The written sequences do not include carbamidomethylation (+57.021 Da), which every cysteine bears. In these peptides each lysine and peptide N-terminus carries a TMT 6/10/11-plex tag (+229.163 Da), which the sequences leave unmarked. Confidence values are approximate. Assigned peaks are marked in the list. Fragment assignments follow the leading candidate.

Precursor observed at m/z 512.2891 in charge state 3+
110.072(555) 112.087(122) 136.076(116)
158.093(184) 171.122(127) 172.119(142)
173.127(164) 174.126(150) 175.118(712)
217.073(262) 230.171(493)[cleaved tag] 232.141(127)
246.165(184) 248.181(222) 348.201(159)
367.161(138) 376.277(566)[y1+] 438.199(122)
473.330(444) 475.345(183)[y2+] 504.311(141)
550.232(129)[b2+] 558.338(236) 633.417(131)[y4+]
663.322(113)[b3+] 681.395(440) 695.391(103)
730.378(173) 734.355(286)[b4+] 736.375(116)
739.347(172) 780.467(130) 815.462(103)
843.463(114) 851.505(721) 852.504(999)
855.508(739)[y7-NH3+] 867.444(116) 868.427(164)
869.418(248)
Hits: {"CCLAPASAVK": "almost certain, 99%"}
Mods: only the fixed ones | Chemical formula: C60[13C]8H117N15[15N]2O18S2 | Calculated mass: 1533.8413 Da | Mass error: +2.7 ppm | Share of listed intensity explained: 25% | Bond coverage: 6 of 9 | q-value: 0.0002 | Measured neutral mass: 1533.845 Da | Residues the ladder does not order: C1-C2, P5-A6, S7-A8

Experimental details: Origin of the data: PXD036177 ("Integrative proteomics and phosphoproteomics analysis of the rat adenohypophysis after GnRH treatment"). The sample comes from Rattus norvegicus. Sample conditions: material: adenohypophysis; multiplexed conditions: negative control and GnRH (gonadorelin) treated. enzyme=trypsin. Fragment spectra were generated by HCD and measured on Q Exactive HF.